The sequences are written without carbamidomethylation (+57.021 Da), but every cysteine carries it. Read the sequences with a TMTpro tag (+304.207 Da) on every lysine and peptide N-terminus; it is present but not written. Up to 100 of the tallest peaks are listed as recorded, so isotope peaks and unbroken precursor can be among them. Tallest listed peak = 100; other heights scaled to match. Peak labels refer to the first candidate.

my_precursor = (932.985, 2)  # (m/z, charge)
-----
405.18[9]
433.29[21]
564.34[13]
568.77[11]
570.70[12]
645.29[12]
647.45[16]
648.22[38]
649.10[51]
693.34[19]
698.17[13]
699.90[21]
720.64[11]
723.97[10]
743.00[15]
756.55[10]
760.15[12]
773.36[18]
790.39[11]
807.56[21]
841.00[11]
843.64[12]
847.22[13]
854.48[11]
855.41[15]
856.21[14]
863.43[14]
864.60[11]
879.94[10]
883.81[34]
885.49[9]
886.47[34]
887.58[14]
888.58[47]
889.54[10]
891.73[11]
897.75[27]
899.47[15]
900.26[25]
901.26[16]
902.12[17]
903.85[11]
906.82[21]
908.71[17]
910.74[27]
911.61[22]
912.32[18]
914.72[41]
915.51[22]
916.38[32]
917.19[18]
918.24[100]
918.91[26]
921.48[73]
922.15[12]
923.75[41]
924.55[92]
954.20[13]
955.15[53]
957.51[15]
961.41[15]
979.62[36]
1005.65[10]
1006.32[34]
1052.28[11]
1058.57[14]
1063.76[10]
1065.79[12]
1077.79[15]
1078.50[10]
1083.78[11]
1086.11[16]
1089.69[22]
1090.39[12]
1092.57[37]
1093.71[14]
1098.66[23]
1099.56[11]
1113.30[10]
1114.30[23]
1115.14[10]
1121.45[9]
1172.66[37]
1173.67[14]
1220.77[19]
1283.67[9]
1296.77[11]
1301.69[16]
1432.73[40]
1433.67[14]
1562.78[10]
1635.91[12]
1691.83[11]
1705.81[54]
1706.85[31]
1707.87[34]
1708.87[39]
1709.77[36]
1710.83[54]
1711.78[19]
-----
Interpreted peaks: 433.29 is b1, 564.34 is b2, 645.29 is y5, 693.34 is b3, 773.36 is y6, 790.39 is b4-17, 807.56 is b4, 886.47 is y7, 887.58 is y7 13C, 923.75 is parent-18^2, 957.51 is y8, 979.62 is b6, 1058.57 is y9, 1092.57 is b7, 1093.71 is b7 13C, 1172.66 is y10, 1173.67 is y10 13C, 1220.77 is b8, 1283.67 is y11-18, 1301.69 is y11, 1432.73 is y12, 1433.67 is y12 13C, 1562.78 is b11
Ranked matches:
1. QMENTALQNEVQR, probability 99%
Mods: only the fixed ones
Molecular formula: C70[13C]7H130N22[15N]2O27S
Monoisotopic mass: 1863.9434 Da
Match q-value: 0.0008
Measured neutral mass: 1863.955 Da
Order not shown by the fragments: N9-V11, Q12-R13

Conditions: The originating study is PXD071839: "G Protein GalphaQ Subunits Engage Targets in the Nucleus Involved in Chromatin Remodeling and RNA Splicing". Sampled organism(s): Homo sapiens. Proximity labeling screen to identify signaling partners of the G protein alpha subunit Galphaq in HEK293A cells using TurboID fused to wild-type or constitutively active (Q209L) Galphaq, with a plasma membrane-targeted TurboID-CaaX as a non-specific control, each in triplicate. Biotinylated proteins were captured by streptavidin and quantified by TMT10plex multiplexed LC-MS/MS. Sample details: strain: HEK293A; material: cells; extract: streptavidin pulldown of biotinylated proteins; multiplexed conditions: Galphaq(Q209L)-TurboID, Galphaq(wild type)-TurboID, TurboID-CaaX control. The protein sample was treated with trypsin for digestion. Run on Orbitrap Fusion, fragmented with CID. Fragment masses are of low resolution, good to about 0.5 m/z.